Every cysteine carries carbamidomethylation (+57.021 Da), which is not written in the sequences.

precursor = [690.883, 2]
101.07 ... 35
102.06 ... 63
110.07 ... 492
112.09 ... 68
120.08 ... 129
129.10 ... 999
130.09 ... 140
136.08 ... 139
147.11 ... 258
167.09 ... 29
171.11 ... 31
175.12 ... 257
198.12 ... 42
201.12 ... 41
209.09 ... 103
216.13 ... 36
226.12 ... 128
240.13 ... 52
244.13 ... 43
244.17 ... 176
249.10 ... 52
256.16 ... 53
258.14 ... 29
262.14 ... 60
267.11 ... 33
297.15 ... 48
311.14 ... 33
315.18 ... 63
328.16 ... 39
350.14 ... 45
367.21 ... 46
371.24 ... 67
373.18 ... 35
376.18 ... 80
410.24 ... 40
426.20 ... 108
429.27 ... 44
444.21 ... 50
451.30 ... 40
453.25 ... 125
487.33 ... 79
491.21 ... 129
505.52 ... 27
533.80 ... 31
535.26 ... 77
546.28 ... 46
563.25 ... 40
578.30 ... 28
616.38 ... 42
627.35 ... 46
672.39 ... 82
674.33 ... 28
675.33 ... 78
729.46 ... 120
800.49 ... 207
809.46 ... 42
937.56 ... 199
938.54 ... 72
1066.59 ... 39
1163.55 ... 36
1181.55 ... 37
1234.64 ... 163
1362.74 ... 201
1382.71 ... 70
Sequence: EGKEHALEAIRK
Confidence: almost certain
Calculated mass: 1379.7521 Da
Bonds covered: 7 of 11
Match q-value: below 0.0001
Source protein: Ras suppressor protein 1 (A0A5K4FEG8)
Fragment matches:
101.07 ... 35 "?"
102.06 ... 63 "a1"
110.07 ... 492 "Imm-H"
112.09 ... 68 "Imm-R-NH3"
120.08 ... 129 "?"
129.10 ... 999 "y1-H2O"
130.09 ... 140 "y1-NH3"
136.08 ... 139 "?"
147.11 ... 258 "y1"
167.09 ... 29 "?"
171.11 ... 31 "?"
175.12 ... 257 "?"
198.12 ... 42 "?"
201.12 ... 41 "?"
209.09 ... 103 "?"
216.13 ... 36 "?"
226.12 ... 128 "?"
240.13 ... 52 "?"
244.13 ... 43 "?"
244.17 ... 176 "?"
249.10 ... 52 "?"
256.16 ... 53 "?"
258.14 ... 29 "?"
262.14 ... 60 "?"
267.11 ... 33 "?"
297.15 ... 48 "b3-H2O"
311.14 ... 33 "?"
315.18 ... 63 "?"
328.16 ... 39 "?"
350.14 ... 45 "?"
367.21 ... 46 "?"
371.24 ... 67 "?"
373.18 ... 35 "?"
376.18 ... 80 "?"
410.24 ... 40 "?"
426.20 ... 108 "b4-H2O"
429.27 ... 44 "?"
444.21 ... 50 "b4"
451.30 ... 40 "?"
453.25 ... 125 "?"
487.33 ... 79 "y4"
491.21 ... 129 "?"
505.52 ... 27 "?"
533.80 ... 31 "y9 2+"
535.26 ... 77 "?"
546.28 ... 46 "?"
563.25 ... 40 "b5-H2O"
578.30 ... 28 "?"
616.38 ... 42 "y5"
627.35 ... 46 "?"
672.39 ... 82 "?"
674.33 ... 28 "?"
675.33 ... 78 "?"
729.46 ... 120 "y6"
800.49 ... 207 "y7"
809.46 ... 42 "?"
937.56 ... 199 "y8"
938.54 ... 72 "?"
1066.59 ... 39 "y9"
1163.55 ... 36 "?"
1181.55 ... 37 "?"
1234.64 ... 163 "b11"
1362.74 ... 201 "?"
1382.71 ... 70 "?"

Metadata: Derived from Schistosoma mansoni. Recorded for this sample: material: male head; time: adult, 45 days after mouse infection; sex: male. Digestion was done with trypsin.